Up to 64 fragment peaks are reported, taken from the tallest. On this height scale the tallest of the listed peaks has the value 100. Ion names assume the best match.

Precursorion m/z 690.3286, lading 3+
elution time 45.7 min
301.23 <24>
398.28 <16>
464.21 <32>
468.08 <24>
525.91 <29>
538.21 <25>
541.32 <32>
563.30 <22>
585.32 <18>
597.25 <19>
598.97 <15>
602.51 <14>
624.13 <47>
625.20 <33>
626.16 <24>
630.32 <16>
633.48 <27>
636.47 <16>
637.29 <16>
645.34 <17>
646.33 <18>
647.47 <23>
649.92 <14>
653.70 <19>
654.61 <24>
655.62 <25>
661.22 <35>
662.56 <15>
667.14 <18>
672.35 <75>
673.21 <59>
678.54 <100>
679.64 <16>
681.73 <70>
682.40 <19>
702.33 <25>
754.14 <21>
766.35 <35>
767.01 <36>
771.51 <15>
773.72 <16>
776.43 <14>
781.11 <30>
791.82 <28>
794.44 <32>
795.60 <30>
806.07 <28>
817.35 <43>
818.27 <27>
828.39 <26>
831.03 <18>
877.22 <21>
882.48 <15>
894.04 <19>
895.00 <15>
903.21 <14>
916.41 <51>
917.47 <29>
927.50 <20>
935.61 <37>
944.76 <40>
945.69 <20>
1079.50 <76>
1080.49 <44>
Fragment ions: 538.21 y5, 754.14 y7, 766.35 b15^2, 882.48 y8, 894.04 b18^2, 916.41 b9, 917.47 b9 13C, 944.76 b19^2
Peptide call: SGVTTDQVQAEAKESGPTTY (very likely, 90%)
Mods: none | Monoisotopic mass: 2067.9597 Da | Mass error: +2.1 ppm | Matched intensity: 13% | Cleavages seen: 6 of 19 | Order taken from the database: S1-Q9, A10-A12, E14-S15, G16-T18

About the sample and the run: This one is from Homo sapiens. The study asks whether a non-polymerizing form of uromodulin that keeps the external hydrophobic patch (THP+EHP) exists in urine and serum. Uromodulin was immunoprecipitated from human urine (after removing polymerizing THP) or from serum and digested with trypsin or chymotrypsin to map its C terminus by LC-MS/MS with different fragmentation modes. Sample conditions: method: Orbitrap Fusion Lumos, chymotrypsin digest, CID. Cleavage enzyme: chymotrypsin. The fragments were produced by CID. Low-resolution MS/MS; allow 0.5 m/z on fragment masses.